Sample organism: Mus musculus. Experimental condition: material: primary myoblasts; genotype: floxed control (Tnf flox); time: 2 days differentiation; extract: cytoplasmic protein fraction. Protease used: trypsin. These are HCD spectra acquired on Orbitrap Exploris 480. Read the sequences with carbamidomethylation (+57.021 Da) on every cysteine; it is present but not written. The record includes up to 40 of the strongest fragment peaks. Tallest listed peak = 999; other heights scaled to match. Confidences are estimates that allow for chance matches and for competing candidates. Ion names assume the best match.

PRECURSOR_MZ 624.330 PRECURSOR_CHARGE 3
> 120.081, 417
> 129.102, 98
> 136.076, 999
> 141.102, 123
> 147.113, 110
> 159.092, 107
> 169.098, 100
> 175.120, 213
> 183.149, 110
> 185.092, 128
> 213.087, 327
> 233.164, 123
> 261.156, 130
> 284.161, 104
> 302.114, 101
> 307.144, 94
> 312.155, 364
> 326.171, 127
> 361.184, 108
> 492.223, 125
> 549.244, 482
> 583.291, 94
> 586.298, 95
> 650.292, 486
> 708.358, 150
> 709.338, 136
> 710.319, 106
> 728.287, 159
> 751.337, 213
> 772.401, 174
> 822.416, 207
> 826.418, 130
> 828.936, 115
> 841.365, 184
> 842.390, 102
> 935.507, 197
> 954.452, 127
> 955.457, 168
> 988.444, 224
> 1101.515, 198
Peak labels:
immonium F: 120.081
y1-18: 129.102
immonium Y: 136.076
y1: 147.113
y2: 307.144
y11^2+: 708.358
y5: 728.287
y6: 841.365
y7: 988.444
y8: 1101.515
Proposed sequence: LAAISNTVLFLEEYCK, 90%
Modifications: only the fixed ones; Chemical formula: C85H135N19O26S; Bond coverage: 7 of 15; From protein: Tripartite motif-containing protein 16 (Trim16, Q99PP9); Residues: 264-279